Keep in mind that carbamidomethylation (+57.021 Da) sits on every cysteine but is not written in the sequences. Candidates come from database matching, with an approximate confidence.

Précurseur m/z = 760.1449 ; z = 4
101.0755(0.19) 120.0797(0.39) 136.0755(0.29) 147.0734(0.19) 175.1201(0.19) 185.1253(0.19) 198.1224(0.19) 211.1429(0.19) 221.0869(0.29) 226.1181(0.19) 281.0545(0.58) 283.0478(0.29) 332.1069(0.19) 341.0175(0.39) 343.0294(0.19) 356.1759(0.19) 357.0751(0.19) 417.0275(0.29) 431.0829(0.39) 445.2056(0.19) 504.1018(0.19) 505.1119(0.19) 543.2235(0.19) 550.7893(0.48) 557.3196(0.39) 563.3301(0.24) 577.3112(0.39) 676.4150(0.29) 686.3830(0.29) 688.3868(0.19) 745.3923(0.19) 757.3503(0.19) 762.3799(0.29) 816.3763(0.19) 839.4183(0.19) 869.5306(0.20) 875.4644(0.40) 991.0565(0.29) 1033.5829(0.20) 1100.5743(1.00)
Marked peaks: 762.3799 (y6); 875.4644 (y7 +L); 1100.5743 (y9 +PQ); 550.7893 (y9²⁺); 839.4183 (b15²⁺); 332.1069 (internal-ESD); 120.0797 (imm. F); 136.0755 (imm. Y)
Peptide: VDKTLQLAYNSLESDFLPQLNQIMEK, probability 60%
Precursor neutral mass: 3036.550 Da

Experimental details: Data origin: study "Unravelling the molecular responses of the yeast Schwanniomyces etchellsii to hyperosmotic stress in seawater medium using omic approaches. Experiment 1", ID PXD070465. The sample: organism: Schwanniomyces etchellsii; strain: CECT 11406; material: yeast cells. The peptides result from digestion with trypsin. Measurements were performed with TripleTOF 6600+ as the instrument.